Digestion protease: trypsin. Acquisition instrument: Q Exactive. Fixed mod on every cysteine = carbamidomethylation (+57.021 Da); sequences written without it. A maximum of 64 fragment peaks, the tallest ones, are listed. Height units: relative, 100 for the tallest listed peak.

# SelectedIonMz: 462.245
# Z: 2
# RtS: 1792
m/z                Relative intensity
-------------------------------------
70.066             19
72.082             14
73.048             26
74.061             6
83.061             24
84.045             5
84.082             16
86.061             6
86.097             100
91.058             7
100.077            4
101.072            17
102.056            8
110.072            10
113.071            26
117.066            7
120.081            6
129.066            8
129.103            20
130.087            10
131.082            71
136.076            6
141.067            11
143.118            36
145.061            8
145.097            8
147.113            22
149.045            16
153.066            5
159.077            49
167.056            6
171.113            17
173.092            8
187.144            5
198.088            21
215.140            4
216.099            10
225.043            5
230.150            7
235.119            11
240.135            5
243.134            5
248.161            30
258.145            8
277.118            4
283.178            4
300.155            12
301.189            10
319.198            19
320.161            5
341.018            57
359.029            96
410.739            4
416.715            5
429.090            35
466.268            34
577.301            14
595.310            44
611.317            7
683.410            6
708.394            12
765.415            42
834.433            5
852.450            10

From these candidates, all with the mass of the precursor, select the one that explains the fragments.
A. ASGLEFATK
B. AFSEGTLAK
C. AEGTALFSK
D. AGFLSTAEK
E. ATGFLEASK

Answer: A (ASGLEFATK). Count of matched b and y ions: 10 for A, 2 for B, 2 for C, 4 for D and 3 for E.

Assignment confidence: 99%
Ion assignments:
mz,ion
147.113,y1
248.161,y2
319.198,y3
466.268,y4
595.310,y5
708.394,y6
765.415,y7
852.450,y8
159.077,b2
216.099,b3
129.103,y1-18
130.087,y1-17
230.150,y2-18
301.189,y3-18
577.301,y5-18
834.433,y8-18
141.067,b2-18
198.088,b3-18
131.082,a2
117.066,SG-28 internal
143.118,GL-28 internal
145.061,SG internal
145.097,AT-28 internal
171.113,GL internal
173.092,AT internal
215.140,LE-28 internal
240.135,SGL-18 internal
243.134,LE internal
258.145,SGL internal
277.118,EF internal
300.155,GLE internal
320.161,FAT internal
74.061,immonium T
84.045,immonium E-18
84.082,immonium K-17
86.097,immonium L/I
102.056,immonium E
120.081,immonium F